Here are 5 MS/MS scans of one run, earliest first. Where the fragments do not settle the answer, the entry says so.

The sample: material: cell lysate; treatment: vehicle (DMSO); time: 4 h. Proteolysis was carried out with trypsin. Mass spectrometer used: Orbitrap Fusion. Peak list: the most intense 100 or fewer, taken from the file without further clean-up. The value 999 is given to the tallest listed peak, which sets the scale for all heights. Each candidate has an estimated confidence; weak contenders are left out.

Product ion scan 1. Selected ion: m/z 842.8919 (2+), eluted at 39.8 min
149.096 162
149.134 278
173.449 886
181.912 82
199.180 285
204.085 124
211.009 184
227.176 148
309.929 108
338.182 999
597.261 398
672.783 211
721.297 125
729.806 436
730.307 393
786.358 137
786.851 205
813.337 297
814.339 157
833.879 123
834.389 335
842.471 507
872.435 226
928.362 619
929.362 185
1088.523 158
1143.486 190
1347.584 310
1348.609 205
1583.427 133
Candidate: IINSNSKN[Deamidated]TDGSDYR
Estimated confidence: 99%
Formula: C68H109N21O29 | Explained intensity: 67% | Bond coverage: 8 of 14 | Precursor neutral mass: 1683.769 Da
Assigned peaks:
199.180: a2
227.176: b2
338.182: y2
597.261: y5
672.783: y12^2+
721.297: y13-NH3^2+
729.806: y13^2+
730.307: y13^2+ 13C
786.358: y14^2+
813.337: y7
814.339: y7 13C
833.879: parent-H2O^2+
834.389: parent-NH3^2+
872.435: b8
928.362: y8
929.362: y8 13C
1088.523: b10
1143.486: y10
1347.584: b13

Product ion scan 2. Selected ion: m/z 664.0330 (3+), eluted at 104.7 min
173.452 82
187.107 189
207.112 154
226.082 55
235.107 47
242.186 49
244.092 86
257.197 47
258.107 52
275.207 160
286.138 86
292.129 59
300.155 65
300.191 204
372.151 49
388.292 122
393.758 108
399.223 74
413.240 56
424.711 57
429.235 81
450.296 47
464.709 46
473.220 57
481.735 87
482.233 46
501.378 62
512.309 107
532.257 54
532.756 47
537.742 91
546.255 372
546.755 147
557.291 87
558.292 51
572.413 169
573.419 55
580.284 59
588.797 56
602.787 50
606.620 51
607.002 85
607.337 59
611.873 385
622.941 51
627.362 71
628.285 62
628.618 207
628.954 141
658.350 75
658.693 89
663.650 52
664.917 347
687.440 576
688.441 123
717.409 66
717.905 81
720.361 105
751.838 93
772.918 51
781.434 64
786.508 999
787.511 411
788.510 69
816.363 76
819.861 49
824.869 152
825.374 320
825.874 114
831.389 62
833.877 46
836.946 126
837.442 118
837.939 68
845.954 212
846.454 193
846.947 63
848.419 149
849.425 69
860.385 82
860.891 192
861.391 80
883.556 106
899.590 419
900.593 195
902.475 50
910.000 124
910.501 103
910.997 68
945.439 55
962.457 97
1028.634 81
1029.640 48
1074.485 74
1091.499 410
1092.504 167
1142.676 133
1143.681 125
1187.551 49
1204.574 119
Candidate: LK[Carboxymethyl]EQYQNEIVDALIKK
Estimated confidence: 60%
Precursor neutral mass: 1989.077 Da
Assigned peaks:
226.082: NE-H2O internal
242.186: IK internal
244.092: NE internal
257.197: y2-H2O
258.107: EQ internal
275.207: y2
286.138: VDA internal
292.129: QY internal
300.155: DAL internal
300.191: b2
372.151: QNE internal
388.292: y3
393.758: y7^2+
399.223: IVDA internal
413.240: DALI internal
424.711: b6^2+
429.235: b3
450.296: y8^2+
473.220: b7-NH3^2+
481.735: b7^2+
482.233: b7^2+ 13C
501.378: y4
537.742: b8-NH3^2+
546.255: b8^2+
546.755: b8^2+ 13C
557.291: b4
558.292: b4 13C
572.413: y5
573.419: y5 13C
627.362: y11-NH3^2+
658.350: parent-NH3^3+
687.440: y6
688.441: y6 13C
717.409: y12^2+
717.905: y12^2+ 13C
720.361: b5
772.918: y13-NH3^2+
781.434: y13^2+
786.508: y7
787.511: y7 13C
788.510: y7 13C2
831.389: b6-NH3
836.946: y14-H2O^2+
837.442: y14-H2O^2+ 13C
837.939: y14-H2O^2+ 13C2
845.954: y14^2+
846.454: y14^2+ 13C
848.419: b6
849.425: b6 13C
899.590: y8
900.593: y8 13C
945.439: b7-NH3
962.457: b7
1028.634: y9
1029.640: y9 13C
1074.485: b8-NH3
1091.499: b8
1092.504: b8 13C
1142.676: y10
1143.681: y10 13C
1187.551: b9-NH3
1204.574: b9

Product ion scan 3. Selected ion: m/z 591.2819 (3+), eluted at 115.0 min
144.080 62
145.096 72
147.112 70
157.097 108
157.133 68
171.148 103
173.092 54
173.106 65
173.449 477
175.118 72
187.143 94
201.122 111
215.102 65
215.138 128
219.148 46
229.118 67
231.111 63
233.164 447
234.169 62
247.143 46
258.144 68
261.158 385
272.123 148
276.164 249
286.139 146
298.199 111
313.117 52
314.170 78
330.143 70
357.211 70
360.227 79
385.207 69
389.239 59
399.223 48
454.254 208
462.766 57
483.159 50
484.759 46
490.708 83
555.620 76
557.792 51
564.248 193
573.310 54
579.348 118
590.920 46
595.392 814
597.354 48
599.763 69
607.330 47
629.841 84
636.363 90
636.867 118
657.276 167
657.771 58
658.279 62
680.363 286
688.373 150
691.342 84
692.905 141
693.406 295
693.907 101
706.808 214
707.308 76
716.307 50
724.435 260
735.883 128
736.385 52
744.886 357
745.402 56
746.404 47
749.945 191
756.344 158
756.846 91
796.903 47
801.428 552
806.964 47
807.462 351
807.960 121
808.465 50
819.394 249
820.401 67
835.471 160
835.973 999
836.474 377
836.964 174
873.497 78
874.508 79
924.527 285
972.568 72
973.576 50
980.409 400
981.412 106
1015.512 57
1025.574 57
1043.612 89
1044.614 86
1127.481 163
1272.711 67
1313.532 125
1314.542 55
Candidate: LFVVDAFC[+58.0055]GANK[+58.0055]DTR
Estimated confidence: 40%
Precursor neutral mass: 1770.824 Da
Assigned peaks:
175.118: y1
233.164: a2
234.169: a2 13C
261.158: b2
276.164: y2
286.139: VDA internal
314.170: VVD internal
360.227: b3
385.207: VVDA internal
490.708: y8^2+
564.248: y9^2+
599.763: y10^2+
657.276: y11^2+
657.771: y11^2+ 13C
658.279: y11^2+ 13C2
691.342: y5
706.808: y12^2+
707.308: y12^2+ 13C
756.344: y13^2+
756.846: y13^2+ 13C
819.394: y7
820.401: y7 13C
980.409: y8
981.412: y8 13C
1127.481: y9
1313.532: y11
1314.542: y11 13C

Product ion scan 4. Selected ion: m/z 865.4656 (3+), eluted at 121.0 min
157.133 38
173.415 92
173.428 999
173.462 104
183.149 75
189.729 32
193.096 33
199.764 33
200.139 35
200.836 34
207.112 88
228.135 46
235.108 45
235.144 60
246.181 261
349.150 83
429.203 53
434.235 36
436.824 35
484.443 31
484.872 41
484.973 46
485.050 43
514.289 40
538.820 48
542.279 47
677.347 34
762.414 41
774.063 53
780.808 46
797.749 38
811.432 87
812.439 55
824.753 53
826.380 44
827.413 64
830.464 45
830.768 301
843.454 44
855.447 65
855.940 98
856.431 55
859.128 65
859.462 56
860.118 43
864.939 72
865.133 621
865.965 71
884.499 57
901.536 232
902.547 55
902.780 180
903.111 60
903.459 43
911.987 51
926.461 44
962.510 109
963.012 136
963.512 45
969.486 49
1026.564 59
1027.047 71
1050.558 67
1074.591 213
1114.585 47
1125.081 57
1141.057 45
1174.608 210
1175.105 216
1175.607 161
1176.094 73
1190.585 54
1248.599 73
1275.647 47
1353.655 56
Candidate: ALEDLKTLGTIYGFDISRPAADVK as its M+1 isotope
Estimated confidence: 90%
Formula: C117H189N29O37 | Explained intensity: 38% | Bond coverage: 8 of 23 | Precursor neutral mass: 2593.375 Da (M+1 peak)
Assigned peaks:
157.133: a2
246.181: y2
429.203: b4
434.235: b8-NH3^2+
514.289: a5
542.279: b5
843.454: y8
855.447: y16^2+
859.128: parent-H2O^3+
859.462: parent-H2O^3+ 13C
865.133: parent^3+
884.499: b8
903.459: y17-NH3^2+
911.987: y17^2+
962.510: y18^2+
963.012: y18^2+ 13C
963.512: y18^2+ 13C2
1026.564: y19^2+
1074.591: y20-NH3^2+
1174.608: b22^2+
1175.105: b22^2+ 13C
1175.607: b22^2+ 13C2
1275.647: y12

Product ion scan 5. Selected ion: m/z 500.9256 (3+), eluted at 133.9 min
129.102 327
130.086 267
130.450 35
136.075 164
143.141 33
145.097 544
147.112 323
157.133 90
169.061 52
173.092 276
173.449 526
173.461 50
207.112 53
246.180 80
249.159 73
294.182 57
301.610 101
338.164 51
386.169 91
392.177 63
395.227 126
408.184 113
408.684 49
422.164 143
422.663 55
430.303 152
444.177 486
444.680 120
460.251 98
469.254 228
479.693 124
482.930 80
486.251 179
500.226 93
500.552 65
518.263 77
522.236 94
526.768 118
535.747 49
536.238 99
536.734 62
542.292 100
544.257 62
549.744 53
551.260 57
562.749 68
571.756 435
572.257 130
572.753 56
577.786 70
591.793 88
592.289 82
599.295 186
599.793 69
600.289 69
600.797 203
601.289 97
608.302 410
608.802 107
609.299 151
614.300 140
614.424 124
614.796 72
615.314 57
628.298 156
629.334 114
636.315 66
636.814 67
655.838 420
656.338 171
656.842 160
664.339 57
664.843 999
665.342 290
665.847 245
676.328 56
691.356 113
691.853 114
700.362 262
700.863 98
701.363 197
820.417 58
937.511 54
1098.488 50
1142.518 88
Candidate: TALYDVADAIALVK with a calcium ion in place of two protons (+37.947 Da); the site is not settled
Estimated confidence: 90%
Precursor neutral mass: 1499.755 Da
Assigned peaks:
129.102: y1-H2O
130.086: y1-NH3
136.075: immonium Y
145.097: a2
147.112: y1
173.092: b2
246.180: y2
430.303: y4
460.251: y9-H2O^2+
469.254: y9^2+
518.263: y10-NH3^2+
526.768: y10^2+
599.295: y11-H2O^2+
599.793: y11-H2O^2+ 13C
600.289: y11-H2O^2+ 13C2
608.302: y11^2+
608.802: y11^2+ 13C
609.299: y11^2+ 13C2
614.424: y6
655.838: y12-H2O^2+
656.338: y12-H2O^2+ 13C
656.842: y12-H2O^2+ 13C2
664.843: y12^2+
665.342: y12^2+ 13C
665.847: y12^2+ 13C2
691.356: y13-H2O^2+
691.853: y13-NH3^2+
700.362: y13^2+
700.863: y13^2+ 13C
820.417: y8-H2O
937.511: y9
1142.518: b11